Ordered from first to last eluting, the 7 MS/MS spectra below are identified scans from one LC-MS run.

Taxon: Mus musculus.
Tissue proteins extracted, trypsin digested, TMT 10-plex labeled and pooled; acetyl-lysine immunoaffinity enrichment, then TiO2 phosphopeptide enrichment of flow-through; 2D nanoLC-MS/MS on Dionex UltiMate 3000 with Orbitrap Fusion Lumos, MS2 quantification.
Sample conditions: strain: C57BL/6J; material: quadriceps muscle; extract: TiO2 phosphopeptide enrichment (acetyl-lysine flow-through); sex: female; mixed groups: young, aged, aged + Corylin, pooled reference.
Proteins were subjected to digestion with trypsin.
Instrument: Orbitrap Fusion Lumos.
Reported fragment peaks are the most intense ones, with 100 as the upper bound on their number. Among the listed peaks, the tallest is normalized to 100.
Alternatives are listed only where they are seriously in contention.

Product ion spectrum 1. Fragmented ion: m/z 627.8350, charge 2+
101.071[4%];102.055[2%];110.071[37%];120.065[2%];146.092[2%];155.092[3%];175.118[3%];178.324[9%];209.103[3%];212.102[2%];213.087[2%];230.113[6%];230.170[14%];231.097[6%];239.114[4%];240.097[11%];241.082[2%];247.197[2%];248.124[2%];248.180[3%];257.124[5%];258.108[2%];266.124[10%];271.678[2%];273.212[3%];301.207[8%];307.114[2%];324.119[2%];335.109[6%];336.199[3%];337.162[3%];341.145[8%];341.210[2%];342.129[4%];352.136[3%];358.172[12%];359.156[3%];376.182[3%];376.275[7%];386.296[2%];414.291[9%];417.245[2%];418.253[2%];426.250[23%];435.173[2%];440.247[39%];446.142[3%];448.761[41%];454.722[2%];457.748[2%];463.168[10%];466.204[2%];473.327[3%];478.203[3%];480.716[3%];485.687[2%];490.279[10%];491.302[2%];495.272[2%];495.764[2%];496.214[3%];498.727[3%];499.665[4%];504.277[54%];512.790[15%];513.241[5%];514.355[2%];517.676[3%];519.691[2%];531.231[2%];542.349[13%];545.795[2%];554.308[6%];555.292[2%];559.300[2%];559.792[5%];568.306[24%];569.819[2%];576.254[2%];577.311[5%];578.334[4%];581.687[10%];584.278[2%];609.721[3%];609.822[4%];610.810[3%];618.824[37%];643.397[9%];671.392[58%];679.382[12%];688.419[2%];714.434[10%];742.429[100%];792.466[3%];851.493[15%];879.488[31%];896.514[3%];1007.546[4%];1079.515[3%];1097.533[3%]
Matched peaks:
  120.065 y1+ +T
  248.124 y2+ +Q
  376.182 y3+ +Q
  513.241 y4+ +H
  257.124 y4++
  584.278 y5+ +A
  301.207 b1+ +(+229.16)-A
  414.291 b2+ +L
  542.349 b3+ +Q
  671.392 b4+ +E
  742.429 b5+ +A
  879.488 b6+ +H
  440.247 b6++
  1007.546 b7+ +Q
  504.277 b7++
  568.306 b8++ +Q
  102.055 y1-H2O+
  230.113 y2-H2O+
  231.097 y2-NH3+
  358.172 y3-H2O+
  359.156 y3-NH3+
  496.214 y4-NH3+
  495.272 b7-H2O++
  495.764 b7-NH3++
  559.300 b8-H2O++
  559.792 b8-NH3++
  273.212 a1+
  386.296 a2+
  514.355 a3+
  643.397 a4+
  714.434 a5+
  851.493 a6+
  618.824 parent-H2O++
  209.103 internal AH
  240.097 internal QE-H2O
  258.108 internal QE
  266.124 internal HQ
  337.162 internal AHQ
  466.204 internal QEAH
  101.071 imm(Q)
  110.071 imm(H)
  230.170 whole tag
Sequence: (+229.16)-ALQEAHQQT, probability 99%
Elemental formula: C50[13C]4H88N15[15N]O18
Precursor mass error: -1.0 ppm
Bond coverage: 8 of 8
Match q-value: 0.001
Residues whose order the peaks leave open: none

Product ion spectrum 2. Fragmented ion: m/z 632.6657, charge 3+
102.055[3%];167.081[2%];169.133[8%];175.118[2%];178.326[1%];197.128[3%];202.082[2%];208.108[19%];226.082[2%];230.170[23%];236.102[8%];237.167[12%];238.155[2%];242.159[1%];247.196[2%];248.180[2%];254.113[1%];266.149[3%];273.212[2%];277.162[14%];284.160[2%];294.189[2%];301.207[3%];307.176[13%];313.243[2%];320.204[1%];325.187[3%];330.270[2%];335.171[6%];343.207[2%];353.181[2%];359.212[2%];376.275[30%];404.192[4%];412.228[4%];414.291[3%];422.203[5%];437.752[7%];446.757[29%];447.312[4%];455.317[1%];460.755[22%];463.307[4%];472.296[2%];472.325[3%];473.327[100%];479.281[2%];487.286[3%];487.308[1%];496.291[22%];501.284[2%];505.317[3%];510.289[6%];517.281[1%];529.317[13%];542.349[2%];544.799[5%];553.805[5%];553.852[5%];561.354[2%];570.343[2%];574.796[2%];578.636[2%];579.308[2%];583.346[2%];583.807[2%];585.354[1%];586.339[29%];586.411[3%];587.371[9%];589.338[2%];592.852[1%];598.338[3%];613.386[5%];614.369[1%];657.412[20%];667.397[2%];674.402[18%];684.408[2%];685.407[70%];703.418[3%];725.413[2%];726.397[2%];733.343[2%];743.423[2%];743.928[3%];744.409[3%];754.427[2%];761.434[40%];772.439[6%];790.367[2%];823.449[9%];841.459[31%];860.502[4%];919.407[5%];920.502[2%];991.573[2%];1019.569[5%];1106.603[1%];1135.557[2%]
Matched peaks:
  376.275 y1+ +K(+229.16)
  473.327 y2+ +P
  237.167 y2++
  587.371 y3+ +N
  294.189 y3++
  674.402 y4+ +S
  761.434 y5+ +S
  860.502 y6+ +V
  479.281 y7++ +P
  301.207 b1+ +(+229.16)-A
  414.291 b2+ +L
  529.317 b3+ +N(+0.98)
  586.339 b4+ +G
  685.407 b5+ +V
  1135.557 b9+
  455.317 y2-H2O+
  570.343 y3-NH3+
  743.423 y5-H2O+
  744.409 y5-NH3+
  733.343 y12-NH3++
  667.397 b5-H2O+
  754.427 b6-H3PO4+
  841.459 b7-H3PO4+
  273.212 a1+
  657.412 a5+
  169.133 internal PV-CO
  197.128 internal PV
  202.082 internal SN
  266.149 internal SPV-H2O
  284.160 internal SPV
  230.170 whole tag
Sequence: (+229.16)-ALN(+0.98)GVS(+79.97)SPVSSNPK(+229.16), probability 90%
Elemental formula: C73[13C]8H137N18[15N]2O29P
Precursor mass error: -2.9 ppm
Bond coverage: 12 of 13
Organism: Mus musculus
Residues whose order the peaks leave open: S6-S7

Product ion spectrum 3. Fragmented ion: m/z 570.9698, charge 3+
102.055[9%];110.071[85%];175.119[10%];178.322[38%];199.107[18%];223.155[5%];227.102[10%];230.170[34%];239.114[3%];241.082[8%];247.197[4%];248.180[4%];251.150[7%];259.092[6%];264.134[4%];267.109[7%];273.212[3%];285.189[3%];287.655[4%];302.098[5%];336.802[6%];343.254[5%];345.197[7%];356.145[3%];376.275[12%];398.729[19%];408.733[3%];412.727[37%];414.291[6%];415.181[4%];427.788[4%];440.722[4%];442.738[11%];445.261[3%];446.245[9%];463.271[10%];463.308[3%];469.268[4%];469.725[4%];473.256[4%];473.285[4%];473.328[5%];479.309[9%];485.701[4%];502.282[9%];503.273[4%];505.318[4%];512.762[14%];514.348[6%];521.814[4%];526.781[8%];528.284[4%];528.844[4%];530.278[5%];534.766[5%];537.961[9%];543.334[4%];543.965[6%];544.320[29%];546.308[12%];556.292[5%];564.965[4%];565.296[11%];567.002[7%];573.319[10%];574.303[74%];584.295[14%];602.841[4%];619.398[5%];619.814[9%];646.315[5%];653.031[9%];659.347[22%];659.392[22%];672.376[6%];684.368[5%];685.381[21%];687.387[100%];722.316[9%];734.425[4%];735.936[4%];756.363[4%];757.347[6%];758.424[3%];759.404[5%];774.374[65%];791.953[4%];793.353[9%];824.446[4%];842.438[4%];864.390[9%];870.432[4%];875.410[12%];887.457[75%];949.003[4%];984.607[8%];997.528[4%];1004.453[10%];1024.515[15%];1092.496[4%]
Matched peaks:
  473.285 y4+
  544.320 y5+ +A
  659.347 y6+ +D
  774.374 y7+ +D
  887.457 y8+ +L
  1024.515 y9+ +H
  512.762 y9++
  345.197 b1+ +(+229.16)-D
  446.245 b2+ +T
  574.303 b3+ +Q
  687.387 b4+ +L
  824.446 b5+ +H
  412.727 b5++
  469.268 b6++ +L
  526.781 b7++ +D
  584.295 b8++ +D
  619.814 b9++ +A
  756.363 y7-H2O+
  757.347 y7-NH3+
  870.432 y8-NH3+
  556.292 b3-H2O+
  546.308 a3+
  659.392 a4+
  564.965 parent-H2O+++
  565.296 parent-NH3+++
  223.155 internal LH-CO
  251.150 internal LH
  302.098 internal DDA
  415.181 internal LDDA
  110.071 imm(H)
  230.170 whole tag
Sequence: (+229.16)-DTQLHLDDALRGQ, probability 99%
Elemental formula: C69[13C]4H120N21[15N]O25
Precursor mass error: -1.4 ppm
Bond coverage: 9 of 12
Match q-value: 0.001
Residues whose order the peaks leave open: L10-Q13

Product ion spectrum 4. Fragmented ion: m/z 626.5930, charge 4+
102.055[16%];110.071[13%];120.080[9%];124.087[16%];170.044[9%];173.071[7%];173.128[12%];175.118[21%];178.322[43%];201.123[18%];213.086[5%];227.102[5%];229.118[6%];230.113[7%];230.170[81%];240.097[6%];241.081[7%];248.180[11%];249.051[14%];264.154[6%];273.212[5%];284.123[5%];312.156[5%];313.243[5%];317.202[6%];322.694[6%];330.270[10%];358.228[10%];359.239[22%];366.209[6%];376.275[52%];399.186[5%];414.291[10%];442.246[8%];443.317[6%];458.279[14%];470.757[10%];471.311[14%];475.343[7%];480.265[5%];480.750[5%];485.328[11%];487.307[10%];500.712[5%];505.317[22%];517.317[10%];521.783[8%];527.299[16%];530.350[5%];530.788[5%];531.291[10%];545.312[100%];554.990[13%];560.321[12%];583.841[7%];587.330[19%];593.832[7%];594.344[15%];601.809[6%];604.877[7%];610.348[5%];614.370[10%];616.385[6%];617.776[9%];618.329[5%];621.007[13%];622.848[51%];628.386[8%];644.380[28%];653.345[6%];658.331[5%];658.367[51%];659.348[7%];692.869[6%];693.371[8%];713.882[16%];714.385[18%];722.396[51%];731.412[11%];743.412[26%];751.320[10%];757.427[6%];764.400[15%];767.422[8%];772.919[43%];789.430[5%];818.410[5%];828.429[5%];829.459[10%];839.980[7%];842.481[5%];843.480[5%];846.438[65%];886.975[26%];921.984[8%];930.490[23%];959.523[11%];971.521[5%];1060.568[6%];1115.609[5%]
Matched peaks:
  175.118 y1+ +R
  359.239 y3+ +AL
  587.330 y8++
  622.848 y9++ +A
  658.367 y10++ +A
  722.396 y11++ +Q
  772.919 y12++ +T
  829.459 y13++ +L
  886.975 y14++ +D
  930.490 y15++ +S
  317.202 b1+ +(+229.16)-S
  545.312 b2+ +K(+100.02)
  644.380 b3+ +V
  322.694 b3++
  731.412 b4+ +S
  366.209 b4++
  846.438 b5+ +D
  959.523 b6+ +L
  480.265 b6++
  1060.568 b7+ +T
  530.788 b7++
  764.400 y12-NH3++
  921.984 y15-NH3++
  527.299 b2-H2O+
  264.154 b2-H2O++
  714.385 b4-NH3+
  828.429 b5-H2O+
  521.783 b7-H2O++
  517.317 a2+
  616.385 a3+
  201.123 internal DL-CO
  229.118 internal DL
  230.113 internal TQ
  230.170 whole tag
Sequence: (+229.16)-SK(+100.02)VSDLTQAANK(+229.16)NNDALR, probability 90%
Elemental formula: C99[13C]8H181N29[15N]2O37
Precursor mass error: -0.6 ppm
Bond coverage: 12 of 17
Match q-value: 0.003
Organism: Mus musculus
Residues whose order the peaks leave open: N11-D15, A16-L17

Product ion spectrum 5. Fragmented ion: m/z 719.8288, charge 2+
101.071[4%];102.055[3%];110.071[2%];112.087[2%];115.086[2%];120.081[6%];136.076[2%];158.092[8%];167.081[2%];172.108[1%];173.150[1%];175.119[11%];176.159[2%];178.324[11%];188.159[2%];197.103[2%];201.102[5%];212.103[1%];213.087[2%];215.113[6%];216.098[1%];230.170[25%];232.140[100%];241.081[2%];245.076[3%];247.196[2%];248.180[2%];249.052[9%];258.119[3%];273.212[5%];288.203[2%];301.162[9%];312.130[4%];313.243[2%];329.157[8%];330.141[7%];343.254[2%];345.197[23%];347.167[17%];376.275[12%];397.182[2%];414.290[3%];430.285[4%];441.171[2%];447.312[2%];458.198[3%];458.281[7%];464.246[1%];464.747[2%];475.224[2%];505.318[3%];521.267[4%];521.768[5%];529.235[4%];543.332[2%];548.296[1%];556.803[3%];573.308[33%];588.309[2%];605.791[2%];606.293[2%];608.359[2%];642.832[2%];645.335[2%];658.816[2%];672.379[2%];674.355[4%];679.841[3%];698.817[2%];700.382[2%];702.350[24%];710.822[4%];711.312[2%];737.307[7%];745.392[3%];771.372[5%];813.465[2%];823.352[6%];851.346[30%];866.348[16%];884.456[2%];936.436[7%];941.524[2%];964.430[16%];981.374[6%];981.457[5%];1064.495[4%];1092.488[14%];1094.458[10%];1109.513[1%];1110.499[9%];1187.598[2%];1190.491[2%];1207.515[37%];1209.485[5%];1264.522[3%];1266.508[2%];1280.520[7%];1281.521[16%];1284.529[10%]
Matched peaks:
  175.119 y1+ +R
  232.140 y2+ +G
  347.167 y3+ +N(+0.98)
  475.224 y4+ +Q
  588.309 y5+ +L
  737.307 y6+ +C(+45.99)
  866.348 y7+ +E
  981.374 y8+ +D
  1094.458 y9+ +I
  345.197 b1+ +(+229.16)-D
  458.281 b2+ +I
  573.308 b3+ +D
  702.350 b4+ +E
  851.346 b5+ +C(+45.99)
  964.430 b6+ +L
  1092.488 b7+ +Q
  1207.515 b8+ +N(+0.98)
  158.092 y1-NH3+
  215.113 y2-NH3+
  329.157 y3-H2O+
  330.141 y3-NH3+
  458.198 y4-NH3+
  1190.491 b8-NH3+
  430.285 a2+
  674.355 a4+
  823.352 a5+
  936.436 a6+
  1064.495 a7+
  710.822 parent-H2O++
  711.312 parent-NH3++
  245.076 internal DE
  101.071 imm(Q)
  102.055 imm(E)
  112.087 imm(R-NH3)
  230.170 whole tag
Sequence: (+229.16)-DIDEC(+45.99)LQN(+0.98)GR, probability 99%
Elemental formula: C54[13C]4H96N15[15N]O22S2
Precursor mass error: -0.0 ppm
Bond coverage: 9 of 9
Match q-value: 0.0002
Organism: Mus musculus
Residues whose order the peaks leave open: none

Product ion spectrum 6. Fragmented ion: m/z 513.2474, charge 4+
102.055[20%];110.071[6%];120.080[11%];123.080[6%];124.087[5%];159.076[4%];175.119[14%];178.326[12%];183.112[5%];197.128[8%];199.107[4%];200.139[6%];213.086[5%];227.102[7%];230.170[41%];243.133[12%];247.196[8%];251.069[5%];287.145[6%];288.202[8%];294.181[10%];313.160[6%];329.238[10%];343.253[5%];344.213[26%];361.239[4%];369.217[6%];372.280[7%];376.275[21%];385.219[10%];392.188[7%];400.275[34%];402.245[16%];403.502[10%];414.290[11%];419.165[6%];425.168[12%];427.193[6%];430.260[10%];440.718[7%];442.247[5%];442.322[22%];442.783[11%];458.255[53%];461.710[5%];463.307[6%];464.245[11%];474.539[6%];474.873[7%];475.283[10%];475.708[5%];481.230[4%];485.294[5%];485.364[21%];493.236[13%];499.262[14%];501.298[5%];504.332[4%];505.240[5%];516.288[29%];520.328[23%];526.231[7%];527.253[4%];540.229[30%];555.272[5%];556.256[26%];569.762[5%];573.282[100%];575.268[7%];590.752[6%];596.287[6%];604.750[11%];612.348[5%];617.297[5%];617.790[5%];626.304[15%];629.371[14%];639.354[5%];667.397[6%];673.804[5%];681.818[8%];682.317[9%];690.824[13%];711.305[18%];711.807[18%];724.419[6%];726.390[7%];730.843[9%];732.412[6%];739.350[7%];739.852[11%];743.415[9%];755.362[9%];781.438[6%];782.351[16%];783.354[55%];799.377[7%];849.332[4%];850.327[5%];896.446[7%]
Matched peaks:
  175.119 y1+ +R
  288.202 y2+ +I
  402.245 y3+ +N
  516.288 y4+ +N
  629.371 y5+ +L
  743.415 y6+ +N
  505.240 y8++ +E(+37.95)V
  569.762 y9++ +E
  626.304 y10++ +L
  690.824 y11++ +E
  739.350 y12++ +P
  344.213 b1+ +(+229.16)-N
  458.255 b2+ +N
  573.282 b3+ +D
  799.377 b5+ +PE
  385.219 y3-NH3+
  499.262 y4-NH3+
  612.348 y5-NH3+
  726.390 y6-NH3+
  617.297 y10-H2O++
  617.790 y10-NH3++
  681.818 y11-H2O++
  682.317 y11-NH3++
  730.843 y12-NH3++
  555.272 b3-H2O+
  556.256 b3-NH3+
  782.351 b5-NH3+
  430.260 a2+
  102.055 imm(E)
  230.170 whole tag
  739.852 y12++ 13C
Sequence: (+229.16)-NNDPELEEVNLNNIR with a calcium ion in place of two protons (+37.947 Da) (unlocalised), probability 90%
Organism: Mus musculus

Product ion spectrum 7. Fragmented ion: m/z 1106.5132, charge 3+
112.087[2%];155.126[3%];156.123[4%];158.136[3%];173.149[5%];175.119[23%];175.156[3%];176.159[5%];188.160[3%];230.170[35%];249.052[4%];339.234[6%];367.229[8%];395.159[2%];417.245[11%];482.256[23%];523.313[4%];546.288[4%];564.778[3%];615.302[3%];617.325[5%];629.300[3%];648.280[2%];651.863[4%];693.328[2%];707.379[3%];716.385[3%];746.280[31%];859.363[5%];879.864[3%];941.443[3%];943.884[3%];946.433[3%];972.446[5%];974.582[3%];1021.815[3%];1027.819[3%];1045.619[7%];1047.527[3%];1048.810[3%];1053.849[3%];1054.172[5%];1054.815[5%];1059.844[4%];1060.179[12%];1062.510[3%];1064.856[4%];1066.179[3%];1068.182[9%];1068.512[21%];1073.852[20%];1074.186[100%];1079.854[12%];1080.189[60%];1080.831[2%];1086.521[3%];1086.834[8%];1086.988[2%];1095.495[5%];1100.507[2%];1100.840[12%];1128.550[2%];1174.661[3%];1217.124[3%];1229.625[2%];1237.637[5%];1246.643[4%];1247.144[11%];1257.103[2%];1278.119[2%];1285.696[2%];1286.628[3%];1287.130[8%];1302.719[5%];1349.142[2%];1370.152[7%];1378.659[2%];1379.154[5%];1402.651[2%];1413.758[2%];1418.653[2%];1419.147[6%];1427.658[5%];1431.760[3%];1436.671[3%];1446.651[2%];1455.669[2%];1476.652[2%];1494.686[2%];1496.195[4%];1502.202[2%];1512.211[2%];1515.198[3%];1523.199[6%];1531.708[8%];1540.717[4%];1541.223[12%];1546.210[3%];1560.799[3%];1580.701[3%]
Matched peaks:
  175.119 y1+ +R
  417.245 y3+ +LQ(+0.98)
  546.288 y4+ +E
  617.325 y5+ +A
  974.582 y6+ +K(+229.16)
  1045.619 y7+ +A
  523.313 y7++
  1174.661 y8+ +E
  1302.719 y9+ +Q
  651.863 y9++
  1431.760 y10+ +E
  716.385 y10++
  1560.799 y11+ +E
  1095.495 y15++
  1286.628 y18++ +LLR
  367.229 b1+ +(+229.16)-H
  482.256 b2+ +D
  746.280 b4+ +C(+45.99)D
  859.363 b5+ +L
  972.446 b6+ +L
  1128.550 b7+ +R
  564.778 b7++
  629.300 b8++ +E
  693.328 b9++ +Q
  943.884 b12++ +Y(+79.97)EE
  1285.696 y9-NH3+
  1413.758 y10-H2O+
  707.379 y10-H2O++
  1086.988 y15-NH3++
  1278.119 y18-NH3++
  339.234 a1+
  1073.852 parent-H3PO4+++
  1100.507 parent-H2O+++
  1100.840 parent-NH3+++
  112.087 imm(R-NH3)
  230.170 whole tag
  1287.130 y18++ 13C
Sequence: (+229.16)-HDC(+45.99)DLLREQY(+79.97)EEEQEAK(+229.16)AELQ(+0.98)R, probability 90%
Elemental formula: C130[13C]8H220N35[15N]2O51PS2
Precursor mass error: +0.9 ppm
Bond coverage: 18 of 21
Residues whose order the peaks leave open: C3-D4, Y10-E11, L20-Q21